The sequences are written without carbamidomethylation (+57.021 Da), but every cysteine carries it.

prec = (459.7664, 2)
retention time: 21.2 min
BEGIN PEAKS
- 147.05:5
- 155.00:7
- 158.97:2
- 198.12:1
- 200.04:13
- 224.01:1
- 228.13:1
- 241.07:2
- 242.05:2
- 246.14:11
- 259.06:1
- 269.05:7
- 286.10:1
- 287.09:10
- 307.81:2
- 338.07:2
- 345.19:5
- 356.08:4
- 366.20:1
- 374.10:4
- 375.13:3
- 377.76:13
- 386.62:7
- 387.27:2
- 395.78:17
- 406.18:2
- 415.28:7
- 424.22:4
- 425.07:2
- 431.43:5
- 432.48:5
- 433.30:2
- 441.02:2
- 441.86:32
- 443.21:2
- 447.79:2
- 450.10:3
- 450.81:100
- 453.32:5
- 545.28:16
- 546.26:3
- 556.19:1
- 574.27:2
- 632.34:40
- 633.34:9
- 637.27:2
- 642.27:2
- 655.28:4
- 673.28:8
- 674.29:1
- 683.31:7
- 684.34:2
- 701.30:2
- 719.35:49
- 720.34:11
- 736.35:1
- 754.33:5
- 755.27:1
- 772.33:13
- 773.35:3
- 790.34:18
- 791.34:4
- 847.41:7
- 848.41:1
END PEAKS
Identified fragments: y1 = 147.05, y2 = 246.14, y3 = 345.19, y5 = 545.28, y6 = 632.34, y7 = 719.35, y8 = 790.34, y8(2+) = 395.78, y9 = 847.41, y9(2+) = 424.22, b3 = 200.04, b4 = 287.09, b5 = 374.10, b7 = 574.27, b8 = 673.28, b9 = 772.33, y7-H2O = 701.30, b4-H2O = 269.05, b5-H2O = 356.08, b8-H2O = 655.28, b9-H2O = 754.33, prec-H2O(2+) = 450.81, y6 isotope = 633.34, b8 isotope = 674.29, y7 isotope = 720.34, b9-H2O isotope = 755.27, y8 isotope = 791.34, y9 isotope = 848.41
Assignment: AGASSSLVVK (confident)
Modifications: none
Formula: C39H71N11O14
Backbone bonds with an ion: 8 of 9
Precursor neutral mass: 917.518 Da
Order taken from the database: S6-L7

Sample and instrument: Recorded for this sample: run type: standard; material: synthetic tryptic peptide pool. The mass spectrometer used was Orbitrap Fusion ETD, with CID as the fragmentation method. Low-resolution MS/MS; allow 0.5 m/z on fragment masses. No biological sample was used; the peptides were synthesised.